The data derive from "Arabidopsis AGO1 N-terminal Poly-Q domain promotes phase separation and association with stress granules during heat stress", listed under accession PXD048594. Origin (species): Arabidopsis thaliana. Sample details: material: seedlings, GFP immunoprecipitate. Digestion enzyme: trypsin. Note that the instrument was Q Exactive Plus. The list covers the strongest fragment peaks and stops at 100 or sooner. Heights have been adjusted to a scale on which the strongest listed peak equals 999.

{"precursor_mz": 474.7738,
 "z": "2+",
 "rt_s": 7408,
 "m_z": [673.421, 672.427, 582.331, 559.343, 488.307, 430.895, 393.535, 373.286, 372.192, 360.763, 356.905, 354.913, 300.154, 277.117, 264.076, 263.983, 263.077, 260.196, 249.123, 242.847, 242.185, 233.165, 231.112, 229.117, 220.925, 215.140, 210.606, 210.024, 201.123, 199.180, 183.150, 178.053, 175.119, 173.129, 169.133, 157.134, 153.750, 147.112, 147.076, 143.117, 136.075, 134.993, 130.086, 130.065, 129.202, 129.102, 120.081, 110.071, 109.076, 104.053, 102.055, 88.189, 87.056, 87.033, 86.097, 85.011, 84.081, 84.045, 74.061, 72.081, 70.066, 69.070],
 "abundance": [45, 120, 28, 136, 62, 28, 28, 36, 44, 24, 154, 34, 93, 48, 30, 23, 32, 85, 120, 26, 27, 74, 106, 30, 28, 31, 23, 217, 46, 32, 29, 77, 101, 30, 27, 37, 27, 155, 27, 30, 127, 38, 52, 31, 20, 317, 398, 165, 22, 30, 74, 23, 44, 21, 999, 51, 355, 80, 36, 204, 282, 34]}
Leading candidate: EFLADILK (prob. 99%)
PTMs: none | Molecular formula: C45H73N9O13 | Calculated monoisotopic mass: 947.5328 Da | Precursor error: +0.3 ppm | Share of listed intensity explained: 56% | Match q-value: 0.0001 | Order not shown by the fragments: E1-F2, D5-I6
Annotation: {"E-H2O immonium": 84.045, "K-NH3 immonium": 84.081, "L/I immonium": 86.097, "a1+": 102.055, "F immonium": 120.081, "y1-H2O+": 129.102, "y1-NH3+": 130.086, "y1+": 147.112, "DI-CO internal": 201.123, "DI internal": 229.117, "y2-H2O+": 242.185, "a2+": 249.123, "y2+": 260.196, "b2+": 277.117, "LAD internal": 300.154, "b3-H2O+": 372.192, "y4+": 488.307, "y5+": 559.343, "y6+": 672.427}